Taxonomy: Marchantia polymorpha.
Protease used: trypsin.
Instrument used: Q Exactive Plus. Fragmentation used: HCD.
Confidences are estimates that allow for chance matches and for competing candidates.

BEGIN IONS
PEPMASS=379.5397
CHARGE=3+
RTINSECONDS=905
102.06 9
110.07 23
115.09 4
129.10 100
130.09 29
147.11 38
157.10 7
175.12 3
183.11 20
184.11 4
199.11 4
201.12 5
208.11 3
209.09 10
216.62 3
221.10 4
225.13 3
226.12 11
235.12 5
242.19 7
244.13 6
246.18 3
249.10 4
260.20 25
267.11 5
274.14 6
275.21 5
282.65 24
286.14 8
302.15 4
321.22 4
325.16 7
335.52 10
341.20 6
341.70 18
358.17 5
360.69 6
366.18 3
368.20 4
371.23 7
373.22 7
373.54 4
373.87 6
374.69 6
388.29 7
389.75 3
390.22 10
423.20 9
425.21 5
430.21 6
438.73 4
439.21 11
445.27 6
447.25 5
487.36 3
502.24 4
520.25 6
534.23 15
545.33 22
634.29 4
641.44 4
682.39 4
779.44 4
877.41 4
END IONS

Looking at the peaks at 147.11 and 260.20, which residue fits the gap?
The spacing of 113.09 matches leucine or isoleucine (L/I), whose residue mass is 113.08.

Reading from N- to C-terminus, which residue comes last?
Lysine [K].

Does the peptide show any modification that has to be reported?
Nope.

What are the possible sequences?
DKNPHGVELK
Reliability: 99%

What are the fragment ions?
102.06 -> imm E; 110.07 -> imm H; 129.10 -> y(1)-H2O; 130.09 -> y(1)-NH3; 147.11 -> y(1); 157.10 -> int. GV; 226.12 -> b(2)-H2O; 235.12 -> int. PH; 242.19 -> y(2)-H2O; 244.13 -> b(2); 260.20 -> y(2); 286.14 -> int. GVE; 325.16 -> b(6)^2; 341.20 -> y(9)^3; 341.70 -> y(6)^2; 358.17 -> b(3); 366.18 -> b(7)-NH3^2; 371.23 -> y(3)-H2O; 373.87 -> parent-NH3^3; 374.69 -> b(7)^2; 390.22 -> y(7)^2; 423.20 -> int. HGVE; 438.73 -> y(8)-NH3^2; 439.21 -> b(8)^2; 447.25 -> y(8)^2; 520.25 -> int. PHGVE; 545.33 -> y(5); 682.39 -> y(6); 779.44 -> y(7); 877.41 -> b(8)